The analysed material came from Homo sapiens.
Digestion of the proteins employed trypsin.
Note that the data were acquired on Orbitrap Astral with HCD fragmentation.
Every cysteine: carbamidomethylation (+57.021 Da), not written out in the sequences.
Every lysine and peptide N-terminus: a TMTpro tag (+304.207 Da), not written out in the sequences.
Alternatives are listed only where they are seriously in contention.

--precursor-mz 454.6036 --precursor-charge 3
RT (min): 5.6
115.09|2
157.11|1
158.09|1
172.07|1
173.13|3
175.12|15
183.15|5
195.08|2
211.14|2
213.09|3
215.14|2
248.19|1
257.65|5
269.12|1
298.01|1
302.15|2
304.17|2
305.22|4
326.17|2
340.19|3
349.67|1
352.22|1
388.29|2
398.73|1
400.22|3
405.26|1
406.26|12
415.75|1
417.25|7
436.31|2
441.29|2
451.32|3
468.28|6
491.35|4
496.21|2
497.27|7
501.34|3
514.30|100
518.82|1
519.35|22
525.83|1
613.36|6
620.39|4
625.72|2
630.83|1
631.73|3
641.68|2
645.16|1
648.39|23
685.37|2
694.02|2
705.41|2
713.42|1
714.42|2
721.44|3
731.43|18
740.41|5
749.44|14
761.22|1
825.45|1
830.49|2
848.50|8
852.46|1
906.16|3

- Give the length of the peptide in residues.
  Its length is 9 residues.

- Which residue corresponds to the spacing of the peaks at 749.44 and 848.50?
  The residue mass of valine (V) is 99.07, which matches the gap of 99.06.

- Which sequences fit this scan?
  {"TLETVPLER": 0.99}

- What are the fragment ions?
  158.09 y1-17
175.12 y1
183.15 internal-PL-28
211.14 internal-PL
257.65 y4^2
305.22 cleaved tag
340.19 internal-PLE
400.22 y3-17
406.26 b1
417.25 y3
491.35 a2
497.27 y4-17
501.34 b2-18
514.30 y4
519.35 b2
613.36 y5
620.39 a3
648.39 b3
714.42 y6
721.44 a4
731.43 b4-18
749.44 b4
825.45 y7-18
830.49 b5-18
848.50 b5

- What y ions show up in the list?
  y1, y3, y4, y5 and y6.